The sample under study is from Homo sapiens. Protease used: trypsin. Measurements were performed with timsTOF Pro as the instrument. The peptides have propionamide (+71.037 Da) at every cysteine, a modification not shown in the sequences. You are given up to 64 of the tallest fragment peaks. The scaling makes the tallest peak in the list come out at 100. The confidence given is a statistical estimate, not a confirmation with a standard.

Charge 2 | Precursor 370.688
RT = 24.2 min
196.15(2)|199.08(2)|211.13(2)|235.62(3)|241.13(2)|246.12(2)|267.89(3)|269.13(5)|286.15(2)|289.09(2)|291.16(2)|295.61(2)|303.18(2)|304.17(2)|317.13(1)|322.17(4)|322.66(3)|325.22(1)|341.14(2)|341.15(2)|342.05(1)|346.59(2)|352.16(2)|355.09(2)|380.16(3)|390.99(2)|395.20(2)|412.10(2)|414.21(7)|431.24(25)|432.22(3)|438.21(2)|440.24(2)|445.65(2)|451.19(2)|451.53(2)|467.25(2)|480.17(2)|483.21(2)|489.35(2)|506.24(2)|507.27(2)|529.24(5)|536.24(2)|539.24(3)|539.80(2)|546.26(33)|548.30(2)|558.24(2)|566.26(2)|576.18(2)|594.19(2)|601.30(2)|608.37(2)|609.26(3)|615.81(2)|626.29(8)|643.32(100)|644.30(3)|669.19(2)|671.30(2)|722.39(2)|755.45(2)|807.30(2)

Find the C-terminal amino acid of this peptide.
Arginine (R)

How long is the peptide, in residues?
7 amino acid residues.

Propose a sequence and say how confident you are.
* PPGGEQR: 98%

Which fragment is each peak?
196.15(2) unknown|199.08(2) unknown|211.13(2) unknown|235.62(3) unknown|241.13(2) unknown|246.12(2) unknown|267.89(3) unknown|269.13(5) unknown|286.15(2) y2-NH3|289.09(2) unknown|291.16(2) unknown|295.61(2) unknown|303.18(2) y2|304.17(2) unknown|317.13(1) unknown|322.17(4) y6++|322.66(3) unknown|325.22(1) unknown|341.14(2) unknown|341.15(2) unknown|342.05(1) unknown|346.59(2) unknown|352.16(2) unknown|355.09(2) unknown|380.16(3) unknown|390.99(2) unknown|395.20(2) unknown|412.10(2) unknown|414.21(7) y3-H2O|431.24(25) unknown|432.22(3) y3|438.21(2) b5|440.24(2) unknown|445.65(2) unknown|451.19(2) unknown|451.53(2) unknown|467.25(2) unknown|480.17(2) unknown|483.21(2) unknown|489.35(2) unknown|506.24(2) unknown|507.27(2) unknown|529.24(5) y5-NH3|536.24(2) unknown|539.24(3) unknown|539.80(2) unknown|546.26(33) y5|548.30(2) unknown|558.24(2) unknown|566.26(2) b6|576.18(2) unknown|594.19(2) unknown|601.30(2) unknown|608.37(2) unknown|609.26(3) unknown|615.81(2) unknown|626.29(8) y6-NH3|643.32(100) y6|644.30(3) unknown|669.19(2) unknown|671.30(2) unknown|722.39(2) unknown|755.45(2) unknown|807.30(2) unknown